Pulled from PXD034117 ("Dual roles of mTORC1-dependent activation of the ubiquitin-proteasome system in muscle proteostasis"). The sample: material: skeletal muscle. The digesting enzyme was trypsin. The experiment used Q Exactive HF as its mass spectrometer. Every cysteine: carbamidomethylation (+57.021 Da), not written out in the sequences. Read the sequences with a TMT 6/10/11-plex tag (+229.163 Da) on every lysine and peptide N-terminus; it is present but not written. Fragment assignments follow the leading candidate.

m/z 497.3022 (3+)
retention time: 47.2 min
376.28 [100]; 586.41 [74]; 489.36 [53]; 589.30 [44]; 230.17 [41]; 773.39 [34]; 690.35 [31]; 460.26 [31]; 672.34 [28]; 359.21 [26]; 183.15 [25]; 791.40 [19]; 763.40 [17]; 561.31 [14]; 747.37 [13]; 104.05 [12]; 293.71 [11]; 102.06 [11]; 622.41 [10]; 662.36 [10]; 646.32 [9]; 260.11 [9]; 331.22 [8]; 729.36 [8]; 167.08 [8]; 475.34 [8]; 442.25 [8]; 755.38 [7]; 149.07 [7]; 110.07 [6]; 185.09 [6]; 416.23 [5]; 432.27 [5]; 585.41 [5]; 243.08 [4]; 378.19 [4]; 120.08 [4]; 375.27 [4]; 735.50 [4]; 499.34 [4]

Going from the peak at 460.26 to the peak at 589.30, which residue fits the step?
The distance between the peaks is 129.04, which fits the residue mass of glutamate (E), 129.04.

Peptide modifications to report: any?
Modifications to report: none.

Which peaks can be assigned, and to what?
y1+ +K 376.28
y2+ +I 489.36
y3+ +P 586.41
y3++ 293.71
b1+ +E 359.21
b2+ +T 460.26
b3+ +E 589.30
b4+ +T 690.35
b5+ +T 791.40
b2-H2O+ 442.25
b4-H2O+ 672.34
b5-H2O+ 773.39
a1+ 331.22
a2+ 432.27
a3+ 561.31
a4+ 662.36
a5+ 763.40
E immonium 102.06
whole tag 230.17

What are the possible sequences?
{"ETETTLPIK": "99%"}

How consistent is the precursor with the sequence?
We calculate m/z 497.3008, so the error is +2.9 ppm.

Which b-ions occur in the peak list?
b1, b2, b3, b4 and b5.

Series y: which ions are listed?
y1, y2 and y3.